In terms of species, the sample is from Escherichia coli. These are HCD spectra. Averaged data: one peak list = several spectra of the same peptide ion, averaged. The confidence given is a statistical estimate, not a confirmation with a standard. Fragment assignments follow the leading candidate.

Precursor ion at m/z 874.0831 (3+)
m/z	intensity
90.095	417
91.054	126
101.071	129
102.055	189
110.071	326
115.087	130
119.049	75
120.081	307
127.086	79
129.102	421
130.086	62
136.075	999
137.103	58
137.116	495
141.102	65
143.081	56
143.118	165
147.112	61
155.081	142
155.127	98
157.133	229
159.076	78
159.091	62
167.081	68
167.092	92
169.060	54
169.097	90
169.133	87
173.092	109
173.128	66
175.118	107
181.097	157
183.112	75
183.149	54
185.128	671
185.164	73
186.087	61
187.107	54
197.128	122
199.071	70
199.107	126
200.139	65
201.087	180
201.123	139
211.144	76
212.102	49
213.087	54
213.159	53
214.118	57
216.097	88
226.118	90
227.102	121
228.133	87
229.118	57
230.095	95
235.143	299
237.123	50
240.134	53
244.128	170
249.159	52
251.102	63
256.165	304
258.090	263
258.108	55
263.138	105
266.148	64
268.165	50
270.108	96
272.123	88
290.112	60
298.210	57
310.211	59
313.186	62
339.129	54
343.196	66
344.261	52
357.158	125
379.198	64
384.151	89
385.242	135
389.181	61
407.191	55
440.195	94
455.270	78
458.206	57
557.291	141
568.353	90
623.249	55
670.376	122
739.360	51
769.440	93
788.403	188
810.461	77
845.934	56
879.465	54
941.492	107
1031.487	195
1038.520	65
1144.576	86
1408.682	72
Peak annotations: 147.112 -> y1 +K, 788.403 -> y7, 1031.487 -> y10 +GAD, 1144.576 -> y11 +I, 1408.682 -> y13 +TY, 185.128 -> b2 +IA, 256.165 -> b3 +A, 129.102 -> y1-18, 130.086 -> y1-17, 157.133 -> a2, 186.087 -> internal GAG, 313.186 -> internal AAVA, 102.055 -> immonium E, 110.071 -> immonium H, 136.075 -> immonium Y
Leading candidate: IAAVAEDGE(+57.02)PCVTYIGADGAGH(+57.02)YVK (30%); IAAVAE(+57.02)DGEPCVTYIGADGAGH(+57.02)YVK (30%); IAAVAED(+57.02)GEPCVTYIGADGAGH(+57.02)YVK (30%)